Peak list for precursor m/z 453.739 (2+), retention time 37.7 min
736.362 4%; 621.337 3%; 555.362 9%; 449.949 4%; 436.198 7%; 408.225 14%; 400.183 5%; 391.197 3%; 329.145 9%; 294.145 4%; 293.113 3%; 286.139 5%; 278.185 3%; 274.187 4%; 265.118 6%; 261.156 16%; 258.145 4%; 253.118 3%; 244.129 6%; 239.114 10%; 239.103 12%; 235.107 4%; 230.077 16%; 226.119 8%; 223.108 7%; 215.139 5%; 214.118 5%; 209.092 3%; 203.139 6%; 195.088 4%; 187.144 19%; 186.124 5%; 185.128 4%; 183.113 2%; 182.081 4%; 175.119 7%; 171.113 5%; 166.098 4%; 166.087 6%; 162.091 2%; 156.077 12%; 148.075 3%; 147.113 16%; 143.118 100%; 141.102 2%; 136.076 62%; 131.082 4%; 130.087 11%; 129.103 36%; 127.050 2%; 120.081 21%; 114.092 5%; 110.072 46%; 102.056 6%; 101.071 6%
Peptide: (cam)-LDNVFNK 0.90
PTMs: carbamidomethylation on the N-terminus; Chemical formula: C40H63N11O13; Explained intensity: 44%; Backbone bonds with an ion: 6 of 6; Neutral mass: 905.463 Da
Peak annotations:
120.081,immonium F
129.103,y1-H2O
130.087,y1-NH3
143.118,a1
147.113,y1
171.113,b1
244.129,y2-NH3
258.145,a2
261.156,y2
286.139,b2
329.145,int. DNV
391.197,y3-NH3
400.183,b3
408.225,y3
621.337,y5
736.362,y6

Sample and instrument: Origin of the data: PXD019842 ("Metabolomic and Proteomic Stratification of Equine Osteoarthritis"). The origin of the sample is Equus caballus. Sample conditions: material: synovial fluid; extract: ProteoMiner depleted. Digestion protease: trypsin. Run on Q Exactive.